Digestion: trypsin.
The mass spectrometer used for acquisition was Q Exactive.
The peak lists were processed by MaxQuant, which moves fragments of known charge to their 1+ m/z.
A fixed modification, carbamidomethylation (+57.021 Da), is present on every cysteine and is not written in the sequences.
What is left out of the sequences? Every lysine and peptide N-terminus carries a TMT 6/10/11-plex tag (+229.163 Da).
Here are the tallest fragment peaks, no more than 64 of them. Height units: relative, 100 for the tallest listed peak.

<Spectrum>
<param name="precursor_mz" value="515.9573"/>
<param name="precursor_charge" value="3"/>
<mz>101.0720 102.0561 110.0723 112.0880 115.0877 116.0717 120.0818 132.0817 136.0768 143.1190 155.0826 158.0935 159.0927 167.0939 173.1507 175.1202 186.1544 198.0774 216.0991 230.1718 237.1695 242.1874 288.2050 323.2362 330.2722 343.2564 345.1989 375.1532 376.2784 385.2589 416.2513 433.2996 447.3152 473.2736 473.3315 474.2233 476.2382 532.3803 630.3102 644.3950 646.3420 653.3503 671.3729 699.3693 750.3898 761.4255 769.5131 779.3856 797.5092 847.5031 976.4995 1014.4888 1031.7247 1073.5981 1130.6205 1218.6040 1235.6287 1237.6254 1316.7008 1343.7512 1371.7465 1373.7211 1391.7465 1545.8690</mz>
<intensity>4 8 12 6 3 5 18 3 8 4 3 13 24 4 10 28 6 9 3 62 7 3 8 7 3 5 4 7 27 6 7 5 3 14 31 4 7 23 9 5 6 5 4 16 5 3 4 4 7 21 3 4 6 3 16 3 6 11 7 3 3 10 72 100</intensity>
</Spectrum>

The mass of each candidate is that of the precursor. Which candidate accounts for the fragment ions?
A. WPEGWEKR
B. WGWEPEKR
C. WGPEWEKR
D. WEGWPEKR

The answer is WGPEWEKR, option C. Matched b and y ions per candidate: 8 for A, 8 for B, 10 for C and 6 for D.

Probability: 0.99
Fragment ions:
102.0561  immonium E
112.0880  immonium R-NH3
158.0935  y(1)-NH3
159.0927  immonium W
175.1202  y(1)
230.1718  whole tag
416.2513  b(1)
473.2736  b(2)
532.3803  y(2)
644.3950  y(3)-NH3
671.3729  a(4)
699.3693  b(4)
847.5031  y(4)
1014.4888  b(6)
1073.5981  y(6)
1130.6205  y(7)
1343.7512  a(7)
1371.7465  b(7)
1545.8690  precursor